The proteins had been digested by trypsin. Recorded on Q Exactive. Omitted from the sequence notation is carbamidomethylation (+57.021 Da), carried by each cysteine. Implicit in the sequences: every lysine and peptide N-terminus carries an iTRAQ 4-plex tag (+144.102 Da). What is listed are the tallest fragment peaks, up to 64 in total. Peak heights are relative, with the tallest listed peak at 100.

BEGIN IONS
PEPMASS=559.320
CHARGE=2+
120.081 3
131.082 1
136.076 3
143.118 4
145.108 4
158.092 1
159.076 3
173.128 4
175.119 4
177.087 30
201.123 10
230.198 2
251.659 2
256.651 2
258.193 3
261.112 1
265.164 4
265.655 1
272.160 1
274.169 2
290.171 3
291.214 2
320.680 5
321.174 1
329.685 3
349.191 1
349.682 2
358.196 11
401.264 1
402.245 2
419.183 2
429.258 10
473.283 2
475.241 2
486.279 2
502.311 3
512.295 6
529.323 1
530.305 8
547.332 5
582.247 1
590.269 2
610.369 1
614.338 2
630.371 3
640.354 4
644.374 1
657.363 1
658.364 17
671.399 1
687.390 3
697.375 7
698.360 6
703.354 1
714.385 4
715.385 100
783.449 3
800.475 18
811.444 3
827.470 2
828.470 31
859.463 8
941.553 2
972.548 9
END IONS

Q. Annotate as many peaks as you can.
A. {"177.087": "y(2) +SA", "290.171": "y(3) +I", "258.193": "b(1) +L", "429.258": "b(3) +GN", "530.305": "b(4) +T", "658.364": "b(5) +Q", "715.385": "b(6) +G", "828.470": "b(7) +I", "941.553": "b(8) +I", "159.076": "y(2)-H2O", "272.160": "y(3)-H2O", "512.295": "b(4)-H2O", "640.354": "b(5)-H2O", "697.375": "b(6)-H2O", "698.360": "b(6)-NH3", "811.444": "b(7)-NH3", "230.198": "a(1)", "401.264": "a(3)", "502.311": "a(4)", "630.371": "a(5)", "687.390": "a(6)", "800.475": "a(7)", "173.128": "int. IS-CO", "201.123": "int. IS", "145.108": "intact tag"}

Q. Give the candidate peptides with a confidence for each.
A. LGNTQGIISA
ID confidence: high, 99%

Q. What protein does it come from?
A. ATP synthase peripheral stalk subunit OSCP, mitochondrial (Atp5po, Q9DB20), residues 118 to 127.